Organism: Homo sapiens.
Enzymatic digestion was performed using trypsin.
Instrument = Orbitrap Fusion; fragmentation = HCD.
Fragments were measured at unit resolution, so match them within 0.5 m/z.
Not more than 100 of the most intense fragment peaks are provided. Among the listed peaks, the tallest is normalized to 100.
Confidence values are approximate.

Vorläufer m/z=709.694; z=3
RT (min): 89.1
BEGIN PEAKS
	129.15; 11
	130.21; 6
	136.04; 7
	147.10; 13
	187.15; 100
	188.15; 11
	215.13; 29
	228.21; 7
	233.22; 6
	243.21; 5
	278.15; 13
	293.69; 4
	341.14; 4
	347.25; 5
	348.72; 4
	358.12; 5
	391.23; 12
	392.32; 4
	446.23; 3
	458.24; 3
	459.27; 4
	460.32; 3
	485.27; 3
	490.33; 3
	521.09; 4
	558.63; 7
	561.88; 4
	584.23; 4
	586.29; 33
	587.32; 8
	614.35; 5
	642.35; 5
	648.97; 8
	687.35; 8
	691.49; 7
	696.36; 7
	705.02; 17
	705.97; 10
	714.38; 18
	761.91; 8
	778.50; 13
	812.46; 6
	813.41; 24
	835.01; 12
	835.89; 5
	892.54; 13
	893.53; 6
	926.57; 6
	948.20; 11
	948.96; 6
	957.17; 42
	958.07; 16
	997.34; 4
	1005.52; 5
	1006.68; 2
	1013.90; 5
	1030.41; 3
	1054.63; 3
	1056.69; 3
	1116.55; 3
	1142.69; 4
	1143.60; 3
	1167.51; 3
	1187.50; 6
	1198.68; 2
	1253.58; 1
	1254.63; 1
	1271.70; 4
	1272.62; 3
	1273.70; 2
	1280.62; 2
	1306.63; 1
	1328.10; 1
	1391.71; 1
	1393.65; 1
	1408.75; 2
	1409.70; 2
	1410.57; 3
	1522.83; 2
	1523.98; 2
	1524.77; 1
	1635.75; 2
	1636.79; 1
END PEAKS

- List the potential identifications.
  TLEDIFHEHMQELILMK
P(correct): 0.99
Competing matches: none close

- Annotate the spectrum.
  147.10: y1, 278.15: y2, 391.23: y3, 1005.52: y8, 1142.69: y9, 1271.70: y10, 1408.75: y11, 705.02: y11^2, 778.50: y12^2, 835.01: y13^2, 892.54: y14^2, 957.17: y15^2, 215.13: b2, 459.27: b4, 561.88: b9^2, 1253.58: b10, 812.46: b13^2, 129.15: y1-H2O, 948.20: y15-H2O^2, 187.15: a2, 392.32: y3 isotope, 1006.68: y8 isotope, 1143.60: y9 isotope, 1272.62: y10 isotope, 1409.70: y11 isotope

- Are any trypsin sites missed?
  None were missed.

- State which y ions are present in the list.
  y1, y2, y3, y8, y9, y10, y11, y12, y13, y14 and y15.

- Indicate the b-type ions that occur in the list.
  b2, b4, b9, b10 and b13.